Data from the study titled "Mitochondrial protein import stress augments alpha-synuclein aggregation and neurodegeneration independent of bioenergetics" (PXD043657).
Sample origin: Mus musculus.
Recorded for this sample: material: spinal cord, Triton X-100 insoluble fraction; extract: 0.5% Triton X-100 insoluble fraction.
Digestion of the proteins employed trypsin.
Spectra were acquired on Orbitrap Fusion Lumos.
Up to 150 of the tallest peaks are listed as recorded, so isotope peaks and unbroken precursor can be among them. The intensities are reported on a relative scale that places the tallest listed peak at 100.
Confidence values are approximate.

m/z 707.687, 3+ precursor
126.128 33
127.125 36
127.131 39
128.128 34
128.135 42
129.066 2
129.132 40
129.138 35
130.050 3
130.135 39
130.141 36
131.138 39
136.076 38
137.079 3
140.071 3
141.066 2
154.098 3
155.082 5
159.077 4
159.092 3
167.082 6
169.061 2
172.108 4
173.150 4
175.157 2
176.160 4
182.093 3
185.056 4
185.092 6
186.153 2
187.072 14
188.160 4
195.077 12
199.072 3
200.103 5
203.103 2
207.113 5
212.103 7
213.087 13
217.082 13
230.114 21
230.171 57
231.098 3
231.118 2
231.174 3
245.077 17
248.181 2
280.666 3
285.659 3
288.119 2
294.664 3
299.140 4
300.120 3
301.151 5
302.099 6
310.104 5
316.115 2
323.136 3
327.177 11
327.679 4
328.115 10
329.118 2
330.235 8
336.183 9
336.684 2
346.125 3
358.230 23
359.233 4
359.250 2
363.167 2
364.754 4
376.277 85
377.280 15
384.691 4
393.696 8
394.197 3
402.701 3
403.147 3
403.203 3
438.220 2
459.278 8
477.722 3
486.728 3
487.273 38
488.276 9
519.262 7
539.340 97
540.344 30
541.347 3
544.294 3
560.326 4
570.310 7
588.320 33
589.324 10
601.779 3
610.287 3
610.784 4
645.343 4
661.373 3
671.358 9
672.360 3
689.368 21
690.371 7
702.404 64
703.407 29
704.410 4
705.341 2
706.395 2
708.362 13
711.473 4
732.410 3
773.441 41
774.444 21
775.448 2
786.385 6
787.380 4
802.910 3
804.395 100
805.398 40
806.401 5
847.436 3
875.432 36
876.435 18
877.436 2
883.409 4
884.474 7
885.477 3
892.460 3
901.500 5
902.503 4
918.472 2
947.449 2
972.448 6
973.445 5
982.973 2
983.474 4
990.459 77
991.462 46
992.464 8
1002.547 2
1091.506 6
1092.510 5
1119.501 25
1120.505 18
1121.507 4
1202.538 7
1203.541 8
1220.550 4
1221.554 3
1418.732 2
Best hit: [TMT6plex]-QETTDADETQAYYK[TMT6plex] (very high)
Mods: a TMT 6/10/11-plex tag on the N-terminus and a TMT 6/10/11-plex tag on K14; Explained intensity: 88%; Cleavages seen: 13 of 13; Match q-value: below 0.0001; Species: Mus musculus
Ions assigned:
376.277: y1
539.340: y2
702.404: y3
773.441: y4
901.500: y5
1002.547: y6
358.230: b1
487.273: b2
588.320: b3
689.368: b4
804.395: b5
875.432: b6
990.459: b7
1119.501: b8
1220.550: b9
359.250: y1-NH3
884.474: y5-NH3
570.310: b3-H2O
671.358: b4-H2O
786.385: b5-H2O
972.448: b7-H2O
1202.538: b9-H2O
330.235: a1
459.278: a2
560.326: a3
661.373: a4
847.436: a6
1091.506: a8
159.077: internal-DA-CO
172.108: internal-QA-CO
185.092: internal-TT-H2O
187.072: internal-DA
199.072: internal-TD-H2O
200.103: internal-QA
203.103: internal-TT
212.103: internal-TQ-H2O
213.087: internal-ET-H2O
217.082: internal-TD
230.114: internal-TQ
231.098: internal-ET
245.077: internal-DE
288.119: internal-TDA
301.151: internal-TQA
302.099: internal-DAD
316.115: internal-ADE
328.115: internal-DET-H2O
346.125: internal-DET
363.167: internal-QAY
403.147: internal-TDAD
136.076: Y immonium
230.171: intact tag
126.128: tag reporter
127.125: tag reporter
127.131: tag reporter
128.128: tag reporter
128.135: tag reporter
129.132: tag reporter
129.138: tag reporter
130.135: tag reporter
130.141: tag reporter
131.138: tag reporter
137.079: Y immonium isotope
231.118: internal-TQ isotope
231.174: intact tag isotope
329.118: internal-DET-H2O isotope
359.233: b1 isotope
377.280: y1 isotope
488.276: b2 isotope
540.344: y2 isotope
541.347: y2 2nd isotope
589.324: b3 isotope
672.360: b4-H2O isotope
690.371: b4 isotope
703.407: y3 isotope
704.410: y3 2nd isotope
774.444: y4 isotope
775.448: y4 2nd isotope
805.398: b5 isotope
806.401: b5 2nd isotope
876.435: b6 isotope
877.436: b6 2nd isotope
885.477: y5-NH3 isotope
902.503: y5 isotope
973.445: b7-H2O isotope
991.462: b7 isotope
992.464: b7 2nd isotope
1092.510: a8 isotope
1120.505: b8 isotope
1121.507: b8 2nd isotope
1203.541: b9-H2O isotope
1221.554: b9 isotope